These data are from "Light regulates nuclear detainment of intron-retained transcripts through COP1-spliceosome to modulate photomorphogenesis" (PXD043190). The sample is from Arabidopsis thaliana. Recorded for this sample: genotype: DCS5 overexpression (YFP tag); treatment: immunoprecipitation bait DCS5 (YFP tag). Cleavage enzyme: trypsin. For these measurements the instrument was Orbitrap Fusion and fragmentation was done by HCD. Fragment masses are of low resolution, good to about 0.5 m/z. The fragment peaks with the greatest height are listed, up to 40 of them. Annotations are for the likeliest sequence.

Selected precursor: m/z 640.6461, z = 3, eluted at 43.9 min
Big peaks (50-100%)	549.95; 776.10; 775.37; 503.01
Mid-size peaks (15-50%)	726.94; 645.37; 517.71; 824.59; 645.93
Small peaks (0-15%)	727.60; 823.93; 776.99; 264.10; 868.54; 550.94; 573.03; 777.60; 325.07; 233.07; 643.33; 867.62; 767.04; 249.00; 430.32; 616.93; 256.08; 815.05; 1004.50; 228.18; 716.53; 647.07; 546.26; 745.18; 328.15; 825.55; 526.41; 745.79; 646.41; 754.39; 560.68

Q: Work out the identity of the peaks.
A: 256.08 b3-H2O+, 430.32 y4+, 503.01 y9++, 517.71 y14+++, 549.95 y15+++, 643.33 y6+, 645.37 y12++, 726.94 y13++, 745.79 b14++, 775.37 y14++, 823.93 y15++, 867.62 y16++, 1004.50 y9+

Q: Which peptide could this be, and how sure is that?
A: ADSPPYGIDYPTGRPTGR
Posterior probability: 99%